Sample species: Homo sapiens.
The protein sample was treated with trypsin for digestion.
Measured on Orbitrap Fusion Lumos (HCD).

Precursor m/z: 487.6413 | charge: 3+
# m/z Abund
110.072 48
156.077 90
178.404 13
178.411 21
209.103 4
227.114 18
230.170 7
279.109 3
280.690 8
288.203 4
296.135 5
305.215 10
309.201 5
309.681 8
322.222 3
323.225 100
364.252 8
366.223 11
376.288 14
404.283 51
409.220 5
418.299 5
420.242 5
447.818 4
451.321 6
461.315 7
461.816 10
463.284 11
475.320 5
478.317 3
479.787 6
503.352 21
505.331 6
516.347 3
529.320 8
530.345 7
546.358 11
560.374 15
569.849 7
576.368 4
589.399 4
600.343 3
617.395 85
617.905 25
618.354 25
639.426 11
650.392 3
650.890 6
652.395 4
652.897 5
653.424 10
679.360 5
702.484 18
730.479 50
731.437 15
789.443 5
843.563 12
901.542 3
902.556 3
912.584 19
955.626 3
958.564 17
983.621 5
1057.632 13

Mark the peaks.
y1 +K[TMTpro] = 451.321; y5 = 901.542; y6 +G = 958.564; y6++ = 479.787; y7 +V = 1057.632; y7++ = 529.320; b1 +[TMTpro]-V = 404.283; b2 +V = 503.352; b3 +G = 560.374; a1 = 376.288; tag ion = 305.215

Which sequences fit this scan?
[TMTpro]-VVGQPQPK[TMTpro], 90%

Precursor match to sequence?
The deviation from the calculated m/z of 487.6409 is +0.9 ppm.

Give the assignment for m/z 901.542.
m/z: 901.542 | Ion: y5 | Description: the last 5 residues (QPQPK), charge 1+

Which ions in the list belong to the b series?
b1, b2 and b3.

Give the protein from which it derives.
Serine/threonine-protein kinase MAK (MAK, P20794), residues 331 to 338.